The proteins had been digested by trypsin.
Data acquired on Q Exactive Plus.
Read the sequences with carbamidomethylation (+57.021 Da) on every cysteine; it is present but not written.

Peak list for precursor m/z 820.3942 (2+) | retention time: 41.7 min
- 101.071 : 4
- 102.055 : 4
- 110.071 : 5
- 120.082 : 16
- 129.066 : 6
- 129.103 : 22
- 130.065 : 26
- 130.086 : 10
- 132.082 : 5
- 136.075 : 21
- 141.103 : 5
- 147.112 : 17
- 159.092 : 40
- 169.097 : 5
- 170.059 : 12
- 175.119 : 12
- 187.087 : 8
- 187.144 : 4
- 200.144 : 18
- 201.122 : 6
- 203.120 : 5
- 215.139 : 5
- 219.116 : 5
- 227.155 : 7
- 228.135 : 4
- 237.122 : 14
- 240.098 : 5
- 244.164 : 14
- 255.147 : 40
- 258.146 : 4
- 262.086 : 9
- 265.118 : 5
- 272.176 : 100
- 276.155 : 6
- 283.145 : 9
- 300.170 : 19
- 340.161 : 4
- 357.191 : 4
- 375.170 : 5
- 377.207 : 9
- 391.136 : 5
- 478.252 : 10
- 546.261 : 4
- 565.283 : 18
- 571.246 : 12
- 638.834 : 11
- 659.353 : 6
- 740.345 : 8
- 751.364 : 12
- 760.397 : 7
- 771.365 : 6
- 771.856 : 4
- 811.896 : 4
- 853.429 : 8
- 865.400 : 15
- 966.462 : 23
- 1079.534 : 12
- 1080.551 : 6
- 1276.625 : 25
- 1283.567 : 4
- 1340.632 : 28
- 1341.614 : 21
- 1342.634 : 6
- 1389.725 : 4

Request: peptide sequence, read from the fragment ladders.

The precursor m/z of 820.3942 at charge 2+ translates to a neutral mass of 1638.774 Da.

y series, C-terminal residue first, counted from water plus a proton (19.018):
y1 147.112: +128.094 = K
y2 276.155: +129.043 = E
y3 377.207: +101.052 = T
y4 478.252: +101.045 = T
y5 565.283: +87.031 = S
y6 751.364: +186.081 = W
y7 865.400: +114.036 = N
y8 966.462: +101.062 = T
y9 1079.534: +113.072 = L/I
From the last y ion to the intact peptide (MH+): 560.25 = unidentified residues

b ladder, read from the N-terminal end, beginning with a proton (1.007):
b2 300.170: +299.163 = a gap that fits L/I + W (order open)
b3 357.191: +57.021 = G

Given the precursor mass, the b ion at 357.191 and the y ion at 1079.534 break bonds that are 204.06 apart: a gap that fits G + M(+15.99) (order open)

Putting the steps together: {299.163}G{204.06}LTNWSTTEK. This is not a full sequence. Any L could be I.

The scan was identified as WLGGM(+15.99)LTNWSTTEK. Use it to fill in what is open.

299.163: WL, 299.163 by calculation
204.06: GM(+15.99), 204.057 by calculation
The peptide's calculated mass is 1638.771 Da.

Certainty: 99%
Interpreted peaks:
  102.055 immonium E
  129.103 y1-18
  130.086 y1-17
  147.112 y1
  159.092 immonium W
  187.144 LT-28 internal
  215.139 LT internal
  228.135 LGG internal
  258.146 y2-18
  262.086 GGM(+15.99) internal
  272.176 a2
  276.155 y2
  300.170 b2
  357.191 b3
  375.170 LGGM(+15.99) internal
  377.207 y3
  478.252 y4
  565.283 y5
  751.364 y6
  811.896 precursor-17^2+
  865.400 y7
  966.462 y8
  1079.534 y9
  1276.625 y12-64
  1340.632 y12